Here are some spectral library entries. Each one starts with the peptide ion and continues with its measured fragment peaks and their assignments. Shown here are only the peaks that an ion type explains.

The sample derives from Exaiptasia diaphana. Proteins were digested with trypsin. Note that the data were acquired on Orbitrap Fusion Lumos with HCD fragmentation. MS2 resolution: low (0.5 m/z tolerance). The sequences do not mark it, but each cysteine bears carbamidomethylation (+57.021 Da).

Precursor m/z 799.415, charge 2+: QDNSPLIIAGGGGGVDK
129.09 : 40 y1-H2O
147.04 : 20 y1
226.08 : 23 b2-H2O
244.05 : 47 b2
341.07 : 20 b3-NH3
358.11 : 18 b3
427.20 : 24 b4-H2O
428.11 : 34 b4-NH3
445.11 : 23 b4
525.13 : 21 b5-NH3
589.19 : 24 y7
638.23 : 26 b6-NH3
646.26 : 56 y8
647.28 : 26 y8 iso1
717.28 : 90 y9
718.24 : 34 y9 iso1
751.24 : 24 b7-NH3
790.53 : 53 parent-H2O(2+)
830.38 : 100 y10
831.39 : 41 y10 iso1
943.44 : 49 y11
944.46 : 18 y11 iso1
1153.49 : 88 y13
1154.49 : 49 y13 iso1
Est. probability: 99%

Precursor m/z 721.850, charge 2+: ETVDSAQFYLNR
136.05 : 21 Y immonium
175.07 : 25 y1
203.07 : 28 a2
231.07 : 28 b2
289.12 : 26 y2
312.11 : 23 b3-H2O
402.13 : 33 y3
427.11 : 17 b4-H2O
565.26 : 48 y4
566.21 : 18 y4 iso1
712.29 : 77 y5
840.31 : 74 y6
841.35 : 33 y6 iso1
911.33 : 46 y7
912.36 : 32 y7 iso1
998.39 : 79 y8
999.39 : 45 y8 iso1
1113.41 : 100 y9
1114.38 : 67 y9 iso1
1212.45 : 29 y10
1213.45 : 21 y10 iso1
Est. probability: 99%

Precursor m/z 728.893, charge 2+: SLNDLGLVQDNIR
173.13 : 42 a2
175.11 : 28 y1
183.06 : 21 b2-H2O
201.12 : 41 b2
402.20 : 20 y3
430.12 : 25 b4
583.19 : 20 b6-NH3
645.25 : 32 y5
744.30 : 46 y6
745.31 : 26 y6 iso1
857.38 : 30 y7
914.39 : 100 y8
915.38 : 53 y8 iso1
1027.44 : 27 y9
1028.45 : 21 y9 iso1
1142.46 : 19 y10
Est. probability: 99%

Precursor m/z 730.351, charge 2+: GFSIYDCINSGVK
120.13 : 35 F immonium
129.11 : 34 y1-H2O
136.08 : 43 Y immonium
147.09 : 25 y1
177.06 : 100 a2
246.12 : 20 y2
274.05 : 47 b3-H2O
292.11 : 30 b3
387.13 : 19 b4-H2O
389.15 : 26 y7(2+)
504.18 : 20 y5
777.30 : 18 y7
892.30 : 44 y8
893.31 : 19 y8 iso1
1055.34 : 69 y9
1056.33 : 40 y9 iso1
Est. probability: 99%

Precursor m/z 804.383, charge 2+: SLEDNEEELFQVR
120.09 : 43 F immonium
173.16 : 100 a2
175.13 : 39 y1
183.11 : 16 b2-H2O
201.06 : 55 b2
274.15 : 22 y2
402.21 : 35 y3
445.21 : 14 b4
549.28 : 52 y4
550.21 : 14 y4 iso1
662.33 : 39 y5
663.33 : 16 y5 iso1
688.21 : 13 b6
791.33 : 46 y6
792.30 : 22 y6 iso1
902.39 : 17 y7-H2O
920.33 : 78 y7
921.36 : 34 y7 iso1
1049.41 : 37 y8
1050.39 : 21 y8 iso1
1163.43 : 34 y9
1164.41 : 20 y9 iso1
1278.45 : 31 y10
1279.41 : 18 y10 iso1
Est. probability: 99%